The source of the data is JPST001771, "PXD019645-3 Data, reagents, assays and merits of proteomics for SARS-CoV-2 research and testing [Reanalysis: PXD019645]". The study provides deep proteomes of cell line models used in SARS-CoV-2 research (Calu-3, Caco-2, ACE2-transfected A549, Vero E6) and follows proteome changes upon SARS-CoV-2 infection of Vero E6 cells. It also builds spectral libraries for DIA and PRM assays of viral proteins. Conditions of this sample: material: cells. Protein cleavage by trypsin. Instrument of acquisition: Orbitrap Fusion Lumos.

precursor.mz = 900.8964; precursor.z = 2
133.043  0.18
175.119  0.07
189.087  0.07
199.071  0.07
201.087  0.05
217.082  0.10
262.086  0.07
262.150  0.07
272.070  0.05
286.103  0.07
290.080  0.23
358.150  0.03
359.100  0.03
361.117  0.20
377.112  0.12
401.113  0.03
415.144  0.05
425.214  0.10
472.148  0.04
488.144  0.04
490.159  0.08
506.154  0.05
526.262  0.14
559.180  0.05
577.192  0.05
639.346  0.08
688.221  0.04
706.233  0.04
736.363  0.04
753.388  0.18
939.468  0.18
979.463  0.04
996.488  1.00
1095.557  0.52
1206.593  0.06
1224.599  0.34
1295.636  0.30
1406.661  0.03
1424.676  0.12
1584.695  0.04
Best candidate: SEC(cam)EAEVGWNLTYSR, almost certain, 99%
Mods: carbamidomethylation on C3; Formula: C76H113N21O28S; Calculated mass: 1799.7785 Da; Mass error: -0.1 ppm; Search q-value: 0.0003; Order not fixed by the main ion series: S1-E2
Fragment matches:
ion	m/z
y(8)	996.488
y(9)	1095.557
y(10)	1224.599
y(11)	1295.636
int(EC(cam))	290.080
int(C(cam)EA)	361.117
immonium C(cam)	133.043
y(6)	753.388
y(7)	939.468
y(4)	526.262
y(12)	1424.676
b(3)	377.112
y(3)	425.214
b(2)	217.082
y(5)	639.346
int(EC(cam)EA)	490.159
int(EC(cam)-CO)	262.086
a(2)	189.087
y(2)	262.150
b(2)-H2O	199.071
y(1)	175.119
y(10)-H2O	1206.593
b(5)	577.192
int(EA)	201.087
b(5)-H2O	559.180
b(4)	506.154
int(EC(cam)-H2O)	272.070
y(8)-NH3	979.463
b(6)	706.233
b(4)-H2O	488.144
y(13)	1584.695
b(6)-H2O	688.221
y(6)-NH3	736.363
b(3)-H2O	359.100
int(GWN)	358.150
y(12)-H2O	1406.661